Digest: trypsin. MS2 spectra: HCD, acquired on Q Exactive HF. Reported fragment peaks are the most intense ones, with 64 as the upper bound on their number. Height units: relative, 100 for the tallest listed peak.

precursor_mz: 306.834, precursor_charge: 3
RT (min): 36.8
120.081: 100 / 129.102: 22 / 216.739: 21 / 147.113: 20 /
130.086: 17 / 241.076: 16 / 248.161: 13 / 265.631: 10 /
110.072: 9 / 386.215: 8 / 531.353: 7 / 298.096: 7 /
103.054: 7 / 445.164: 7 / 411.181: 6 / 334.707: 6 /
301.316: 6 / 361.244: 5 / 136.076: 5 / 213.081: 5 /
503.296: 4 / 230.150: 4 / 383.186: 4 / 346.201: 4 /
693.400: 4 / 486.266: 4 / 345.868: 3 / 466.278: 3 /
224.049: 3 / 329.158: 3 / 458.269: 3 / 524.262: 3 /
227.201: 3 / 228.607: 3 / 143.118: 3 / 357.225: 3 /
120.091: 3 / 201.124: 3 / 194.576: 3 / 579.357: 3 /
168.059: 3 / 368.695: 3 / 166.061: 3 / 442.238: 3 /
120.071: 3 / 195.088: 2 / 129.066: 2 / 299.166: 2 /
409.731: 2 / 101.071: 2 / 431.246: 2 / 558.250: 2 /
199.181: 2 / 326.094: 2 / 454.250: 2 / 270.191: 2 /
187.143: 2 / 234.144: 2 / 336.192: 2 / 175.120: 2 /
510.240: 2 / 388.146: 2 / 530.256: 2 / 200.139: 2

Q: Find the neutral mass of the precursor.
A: 917.480 Da, obtained as 3 × (m/z − 1.00728).

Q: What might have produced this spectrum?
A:
  FCHGILTK	high, 99%

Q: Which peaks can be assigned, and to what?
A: 110.07 (imm(H)), 120.08 (imm(F)), 129.10 (y1-H2O), 130.09 (y1-NH3), 147.11 (y1), 194.58 (b3++), 195.09 (int HG), 213.08 (int CH-CO), 230.15 (y2-H2O), 241.08 (int CH), 248.16 (y2), 298.10 (int CHG), 334.71 (y6++), 361.24 (y3), 386.22 (y7++), 388.15 (b3), 411.18 (int CHGI), 445.16 (b4), 530.26 (a5), 531.35 (y5), 558.25 (b5)

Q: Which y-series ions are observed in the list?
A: y1, y2, y3, y5, y6 and y7.

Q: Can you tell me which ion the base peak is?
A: At m/z 120.081: imm(F), corresponding to the immonium ion of phenylalanine.